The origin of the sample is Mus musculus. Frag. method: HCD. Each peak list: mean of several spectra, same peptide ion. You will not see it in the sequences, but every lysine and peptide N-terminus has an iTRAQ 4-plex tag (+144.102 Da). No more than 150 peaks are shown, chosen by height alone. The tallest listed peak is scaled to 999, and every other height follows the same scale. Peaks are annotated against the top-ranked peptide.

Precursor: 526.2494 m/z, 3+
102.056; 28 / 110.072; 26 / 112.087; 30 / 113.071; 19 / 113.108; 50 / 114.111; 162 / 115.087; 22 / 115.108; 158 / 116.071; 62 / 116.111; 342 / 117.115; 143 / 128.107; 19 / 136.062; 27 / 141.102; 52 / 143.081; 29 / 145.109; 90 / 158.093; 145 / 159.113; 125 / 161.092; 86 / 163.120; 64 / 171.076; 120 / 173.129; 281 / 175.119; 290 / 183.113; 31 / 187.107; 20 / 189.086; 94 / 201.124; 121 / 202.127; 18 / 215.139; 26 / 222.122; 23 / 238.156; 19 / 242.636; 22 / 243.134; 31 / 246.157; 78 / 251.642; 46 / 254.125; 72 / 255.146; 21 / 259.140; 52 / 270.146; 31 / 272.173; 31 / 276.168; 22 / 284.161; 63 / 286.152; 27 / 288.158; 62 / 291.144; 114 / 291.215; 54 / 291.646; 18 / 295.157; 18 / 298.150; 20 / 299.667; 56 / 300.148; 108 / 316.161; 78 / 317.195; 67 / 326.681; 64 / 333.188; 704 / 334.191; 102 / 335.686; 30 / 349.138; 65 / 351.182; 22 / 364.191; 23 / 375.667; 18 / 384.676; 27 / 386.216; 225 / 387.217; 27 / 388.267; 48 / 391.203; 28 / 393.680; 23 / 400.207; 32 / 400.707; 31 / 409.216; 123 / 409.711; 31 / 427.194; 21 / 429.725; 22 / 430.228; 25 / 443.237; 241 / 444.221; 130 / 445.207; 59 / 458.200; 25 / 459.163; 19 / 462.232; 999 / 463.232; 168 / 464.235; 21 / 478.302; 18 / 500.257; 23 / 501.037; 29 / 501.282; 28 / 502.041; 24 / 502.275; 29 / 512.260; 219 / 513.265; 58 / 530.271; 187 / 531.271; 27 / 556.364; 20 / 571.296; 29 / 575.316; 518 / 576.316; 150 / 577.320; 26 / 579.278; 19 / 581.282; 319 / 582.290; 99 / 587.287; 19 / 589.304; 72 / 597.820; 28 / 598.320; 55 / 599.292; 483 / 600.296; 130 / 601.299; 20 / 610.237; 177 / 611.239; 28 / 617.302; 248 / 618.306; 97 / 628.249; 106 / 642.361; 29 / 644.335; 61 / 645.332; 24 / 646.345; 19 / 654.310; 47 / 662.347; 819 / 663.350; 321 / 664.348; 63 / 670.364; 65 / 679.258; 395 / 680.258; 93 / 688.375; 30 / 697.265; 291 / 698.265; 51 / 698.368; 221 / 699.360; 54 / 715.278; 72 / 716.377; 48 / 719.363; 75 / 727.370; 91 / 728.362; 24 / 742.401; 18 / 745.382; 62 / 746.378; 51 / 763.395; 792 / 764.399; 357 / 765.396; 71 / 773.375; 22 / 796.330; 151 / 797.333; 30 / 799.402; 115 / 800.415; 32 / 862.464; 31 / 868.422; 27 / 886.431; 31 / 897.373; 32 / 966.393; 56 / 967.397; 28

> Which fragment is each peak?
175.119 (y1), 276.168 (y2), 333.188 (y3), 462.232 (y4), 575.316 (y5), 288.158 (y5(2+)), 662.347 (y6), 763.395 (y7), 862.464 (y8), 246.157 (b1), 317.195 (b2), 628.249 (b5), 715.278 (b6), 158.093 (y1-17), 259.140 (y2-17), 316.161 (y3-17), 444.221 (y4-18), 445.207 (y4-17), 644.335 (y6-18), 745.382 (y7-18), 386.216 (b3-98), 443.237 (b4-98), 530.271 (b5-98), 610.237 (b5-18), 617.302 (b6-98), 697.265 (b6-18), 716.377 (b7-98), 796.330 (b7-18), 159.113 (internal-SV-28), 161.092 (internal-TS-28), 171.076 (internal-TS-18), 173.129 (internal-VT-28), 183.113 (internal-VT-18), 187.107 (internal-SV), 189.086 (internal-TS), 201.124 (internal-VT), 215.139 (internal-LE-28), 243.134 (internal-LE), 102.056 (Imm-E), 112.087 (Imm-R-17), 145.109 (cleaved tag), 114.111 (reporter ion), 115.108 (reporter ion), 116.111 (reporter ion), 117.115 (reporter ion), 202.127 (internal-VT isotope), 334.191 (y3 isotope), 387.217 (b3-98 isotope), 463.232 (y4 isotope), 464.235 (y4 2nd isotope), 531.271 (b5-98 isotope), 576.316 (y5 isotope), 577.320 (y5 2nd isotope), 611.239 (b5-18 isotope), 618.306 (b6-98 isotope), 645.332 (y6-18 isotope), 646.345 (y6-18 2nd isotope), 663.350 (y6 isotope), 664.348 (y6 2nd isotope), 698.265 (b6-18 isotope), 746.378 (y7-18 isotope), 764.399 (y7 isotope), 765.396 (y7 2nd isotope), 797.333 (b7-18 isotope)

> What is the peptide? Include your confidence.
TAS[Phospho]GSSVTSLEGTR (confidence 0.99)

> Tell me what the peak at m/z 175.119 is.
The ion at m/z 175.119 is y1, corresponding to the last residue (R), charge 1+.

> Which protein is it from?
Protein NDRG1 (Ndrg1, Q62433), residues 328 to 341.

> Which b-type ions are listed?
b1, b2, b5 and b6.

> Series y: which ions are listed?
y1, y2, y3, y4, y5, y6, y7 and y8.